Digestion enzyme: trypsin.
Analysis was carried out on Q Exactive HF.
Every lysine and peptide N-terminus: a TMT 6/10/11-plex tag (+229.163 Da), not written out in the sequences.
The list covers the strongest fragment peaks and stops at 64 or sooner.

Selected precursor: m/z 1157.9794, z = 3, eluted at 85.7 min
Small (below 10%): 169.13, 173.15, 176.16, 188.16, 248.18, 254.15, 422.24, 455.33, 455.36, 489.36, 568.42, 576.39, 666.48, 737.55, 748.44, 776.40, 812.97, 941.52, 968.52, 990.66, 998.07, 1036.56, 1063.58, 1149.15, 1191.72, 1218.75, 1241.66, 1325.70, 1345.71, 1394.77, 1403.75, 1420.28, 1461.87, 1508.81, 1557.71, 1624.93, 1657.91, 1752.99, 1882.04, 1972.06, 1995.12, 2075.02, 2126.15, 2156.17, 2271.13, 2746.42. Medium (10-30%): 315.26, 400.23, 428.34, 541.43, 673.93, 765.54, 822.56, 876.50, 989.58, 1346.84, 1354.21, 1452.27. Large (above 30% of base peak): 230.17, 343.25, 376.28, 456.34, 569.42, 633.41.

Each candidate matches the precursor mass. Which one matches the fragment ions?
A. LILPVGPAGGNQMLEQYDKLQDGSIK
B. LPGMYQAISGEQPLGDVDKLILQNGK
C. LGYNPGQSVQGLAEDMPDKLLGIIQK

A = LILPVGPAGGNQMLEQYDKLQDGSIK. In terms of matched b and y ions, the counts are 32 for A, 2 for B and 2 for C.

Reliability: 0.99
Fragment ions: y1 376.28, y2 489.36, y3 576.39, y4 633.41, y5 748.44, y6 876.50, y7 989.58, y8++ 673.93, y9 1461.87, y10 1624.93, y10++ 812.97, y11 1752.99, y12 1882.04, y12++ 941.52, y13 1995.12, y13++ 998.07, y14++ 1063.58, y18++ 1241.66, y20++ 1325.70, y21++ 1354.21, y22++ 1403.75, y23++ 1452.27, y23+++ 968.52, y24++ 1508.81, b1 343.25, b2 456.34, b3 569.42, b4 666.48, b5 765.54, b6 822.56, b8 990.66, b11 1218.75, b22++ 1420.28, y21-NH3++ 1345.71, a1 315.26, a2 428.34, a3 541.43, a5 737.55, internal-PVG 254.15, internal-PVGPA 422.24, whole tag 230.17